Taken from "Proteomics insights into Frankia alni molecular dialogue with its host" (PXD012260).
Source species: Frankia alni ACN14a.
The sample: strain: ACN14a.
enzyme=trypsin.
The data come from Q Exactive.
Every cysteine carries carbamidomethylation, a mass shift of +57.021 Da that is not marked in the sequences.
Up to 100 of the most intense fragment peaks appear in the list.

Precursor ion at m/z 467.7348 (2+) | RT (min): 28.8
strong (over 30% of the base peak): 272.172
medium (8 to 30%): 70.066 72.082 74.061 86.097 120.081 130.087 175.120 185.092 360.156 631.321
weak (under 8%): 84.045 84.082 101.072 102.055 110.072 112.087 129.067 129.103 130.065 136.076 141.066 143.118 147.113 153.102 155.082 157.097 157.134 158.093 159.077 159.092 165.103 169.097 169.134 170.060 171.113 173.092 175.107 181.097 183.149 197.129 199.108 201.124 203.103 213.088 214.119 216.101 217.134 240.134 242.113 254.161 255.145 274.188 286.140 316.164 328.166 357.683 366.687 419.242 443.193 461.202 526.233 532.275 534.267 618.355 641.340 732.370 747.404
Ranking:
#1 TTTPFDPR, near certain, 99%
Modified residues: none; Elemental formula: C41H63N11O14; Theoretical neutral mass: 933.4556 Da; Mass error: -0.6 ppm; Share of listed intensity explained: 68%; Backbone bonds with an ion: 5 of 7; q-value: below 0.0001; Protein match: Pyridoxamine 5'-phosphate oxidase N-terminal domain-containing protein (FRAAL4571, Q0RH21); Position in protein: 2-9; Protein's organism: Frankia alni; Residues whose order the peaks leave open: F5-D6
Peak assignments: y1 at 175.120 | y2 at 272.172 | y4 at 534.267 | y5 at 631.321 | y5++ at 316.164 | y6 at 732.370 | y6++ at 366.687 | b2 at 203.103 | y1-NH3 at 158.093 | y2-H2O at 254.161 | y2-NH3 at 255.145 | y6-H2O++ at 357.683 | b2-H2O at 185.092 | b3-H2O at 286.140 | a1 at 74.061 | a2 at 175.107 | TP-CO internal at 171.113 | TP-H2O internal at 181.097 | TP internal at 199.108 | DP internal at 213.088 | PFD internal at 360.156 | TPFD internal at 461.202 | imm(P) at 70.066 | imm(R-NH3) at 112.087 | imm(F) at 120.081